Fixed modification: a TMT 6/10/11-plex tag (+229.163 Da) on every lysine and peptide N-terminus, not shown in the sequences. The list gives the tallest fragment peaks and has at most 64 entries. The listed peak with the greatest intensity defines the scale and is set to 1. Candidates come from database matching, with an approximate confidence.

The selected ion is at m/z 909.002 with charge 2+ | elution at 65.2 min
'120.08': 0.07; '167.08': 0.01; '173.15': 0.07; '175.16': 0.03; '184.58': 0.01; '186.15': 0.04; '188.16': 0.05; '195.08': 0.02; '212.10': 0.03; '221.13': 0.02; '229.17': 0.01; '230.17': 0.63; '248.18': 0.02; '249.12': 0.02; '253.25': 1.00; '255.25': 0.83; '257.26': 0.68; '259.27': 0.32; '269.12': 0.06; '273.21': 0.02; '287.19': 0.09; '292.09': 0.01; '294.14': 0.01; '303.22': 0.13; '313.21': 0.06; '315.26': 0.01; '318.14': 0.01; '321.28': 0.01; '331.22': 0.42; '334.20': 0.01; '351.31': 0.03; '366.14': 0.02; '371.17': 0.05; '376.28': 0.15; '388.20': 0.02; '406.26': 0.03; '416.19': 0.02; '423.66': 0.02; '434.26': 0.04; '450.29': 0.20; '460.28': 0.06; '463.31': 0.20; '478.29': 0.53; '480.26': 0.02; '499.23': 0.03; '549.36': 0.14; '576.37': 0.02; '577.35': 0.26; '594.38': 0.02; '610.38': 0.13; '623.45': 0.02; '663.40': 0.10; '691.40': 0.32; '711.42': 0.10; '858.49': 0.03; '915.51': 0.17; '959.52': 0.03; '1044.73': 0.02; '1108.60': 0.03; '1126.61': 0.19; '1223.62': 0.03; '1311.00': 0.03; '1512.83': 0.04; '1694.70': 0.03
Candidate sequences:
1) TFVNPNGFTFSK	0.99
Mods: only the fixed ones
Elemental formula: C80[13C]8H131N17[15N]2O22
Intensity explained: 52%
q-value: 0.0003
Protein: Proteasome subunit beta (KIW84_035184, A0A9D5B5E5)
Protein positions: 234-245
Labelled peaks:
ion	m/z
imm. F	120.08
int(NP)	212.10
int(FT-CO)	221.13
cleaved tag	230.17
int(FT)	249.12
int(PNG)	269.12
a1	303.22
b1	331.22
y1	376.28
int(PNGF)	416.19
a2	450.29
b2-H2O	460.28
y2	463.31
b2	478.29
a3	549.36
b3	577.35
y3	610.38
a4	663.40
b4	691.40
y4	711.42
y5	858.49
y6	915.51
b7	959.52
y8-H2O	1108.60
y8	1126.61
y9-NH3	1223.62

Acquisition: Taxon: Lathyrus oleraceus subsp. oleraceus. Experimental condition: material: seed protein isolate. Digestion: trypsin. Spectrometer: Q Exactive.